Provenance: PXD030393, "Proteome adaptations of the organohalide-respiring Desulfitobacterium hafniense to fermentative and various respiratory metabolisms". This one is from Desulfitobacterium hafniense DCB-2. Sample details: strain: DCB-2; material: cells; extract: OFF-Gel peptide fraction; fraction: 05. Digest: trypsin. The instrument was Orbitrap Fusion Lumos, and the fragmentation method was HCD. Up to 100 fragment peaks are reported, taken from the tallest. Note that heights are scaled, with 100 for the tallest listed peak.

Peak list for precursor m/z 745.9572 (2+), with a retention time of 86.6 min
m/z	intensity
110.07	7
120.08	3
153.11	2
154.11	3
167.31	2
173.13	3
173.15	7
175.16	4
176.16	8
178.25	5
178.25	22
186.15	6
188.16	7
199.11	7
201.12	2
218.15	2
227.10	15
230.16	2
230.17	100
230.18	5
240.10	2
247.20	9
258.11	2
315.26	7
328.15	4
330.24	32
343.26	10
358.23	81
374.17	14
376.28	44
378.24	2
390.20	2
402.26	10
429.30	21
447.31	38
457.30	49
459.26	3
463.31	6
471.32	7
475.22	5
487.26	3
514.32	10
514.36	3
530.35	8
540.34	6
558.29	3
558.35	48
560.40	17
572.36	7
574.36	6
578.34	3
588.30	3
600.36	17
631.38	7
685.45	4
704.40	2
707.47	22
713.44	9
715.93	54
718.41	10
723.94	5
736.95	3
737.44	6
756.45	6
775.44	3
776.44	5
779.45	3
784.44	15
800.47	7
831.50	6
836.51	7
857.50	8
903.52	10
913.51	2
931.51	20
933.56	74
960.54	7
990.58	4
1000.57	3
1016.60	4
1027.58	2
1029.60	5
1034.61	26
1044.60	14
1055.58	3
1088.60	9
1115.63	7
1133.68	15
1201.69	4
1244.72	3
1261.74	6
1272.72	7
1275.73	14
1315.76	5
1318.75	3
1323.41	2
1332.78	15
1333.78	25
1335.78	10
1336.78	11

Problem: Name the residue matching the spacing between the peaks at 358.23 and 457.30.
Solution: They sit 99.07 apart, and that matches valine (V) (residue mass 99.07).

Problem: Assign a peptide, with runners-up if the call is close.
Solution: [+229.1629]-QVTPEFIAK[+229.1629]
Confidence in the match: confident

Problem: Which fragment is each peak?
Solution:
- 120.08: immonium F
- 173.13: VT-CO internal
- 199.11: TP internal
- 201.12: VT internal
- 227.10: PE internal
- 230.17: tag ion
- 328.15: TPE internal
- 330.24: a1
- 358.23: b1
- 374.17: PEF internal
- 376.28: y1
- 390.20: EFI internal
- 429.30: a2
- 447.31: y2
- 457.30: b2
- 475.22: TPEF internal
- 487.26: PEFI internal
- 530.35: a3
- 540.34: b3-H2O
- 558.29: PEFIA internal
- 558.35: b3
- 560.40: y3
- 707.47: y4
- 736.95: precursor-H2O++
- 737.44: precursor-NH3++
- 756.45: a5
- 784.44: b5
- 836.51: y5
- 903.52: a6
- 913.51: b6-H2O
- 931.51: b6
- 933.56: y6
- 1016.60: y7-H2O
- 1027.58: b7-NH3
- 1034.61: y7
- 1044.60: b7
- 1115.63: b8
- 1133.68: y8

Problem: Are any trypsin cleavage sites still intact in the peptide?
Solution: No missed sites.